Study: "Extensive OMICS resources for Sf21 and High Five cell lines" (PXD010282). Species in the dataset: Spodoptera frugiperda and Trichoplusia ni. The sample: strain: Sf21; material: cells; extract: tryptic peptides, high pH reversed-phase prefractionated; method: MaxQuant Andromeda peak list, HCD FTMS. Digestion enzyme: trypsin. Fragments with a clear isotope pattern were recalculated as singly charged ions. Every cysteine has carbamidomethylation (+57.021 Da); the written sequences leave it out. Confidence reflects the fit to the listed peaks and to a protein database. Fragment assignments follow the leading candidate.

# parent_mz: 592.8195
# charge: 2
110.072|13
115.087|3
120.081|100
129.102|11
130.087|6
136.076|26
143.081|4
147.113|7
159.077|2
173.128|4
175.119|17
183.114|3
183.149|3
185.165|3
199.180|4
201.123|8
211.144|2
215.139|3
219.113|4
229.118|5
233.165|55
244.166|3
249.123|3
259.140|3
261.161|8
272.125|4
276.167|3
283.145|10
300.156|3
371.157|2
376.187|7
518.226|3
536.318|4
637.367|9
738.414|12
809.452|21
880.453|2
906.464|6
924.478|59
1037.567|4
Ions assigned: 120.081: imm F; 175.119: y1; 201.123: internal-ID-CO; 215.139: internal-IT; 229.118: internal-ID; 233.165: a2; 249.123: internal-TF; 259.140: y2-NH3; 261.161: b2; 276.167: y2; 300.156: internal-IDA; 376.187: b3; 536.318: y4; 637.367: y5; 738.414: y6; 809.452: y7; 906.464: y8-H2O; 924.478: y8; 1037.567: y9
Sequences that fit:
1. FIDATTFITR (secure)
Mods: none
Chemical formula: C55H85N13O16
Precursor mass error: +0.6 ppm
Explained intensity: 73%
Backbone bonds with an ion: 8 of 9
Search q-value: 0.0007
From protein: Mitochondrial import inner membrane translocase subunit (SFRICE_000632, A0A2H1WI87)
Position in protein: 62-71
Neutral mass: 1183.624 Da
Order not fixed by the main ion series: F7-I8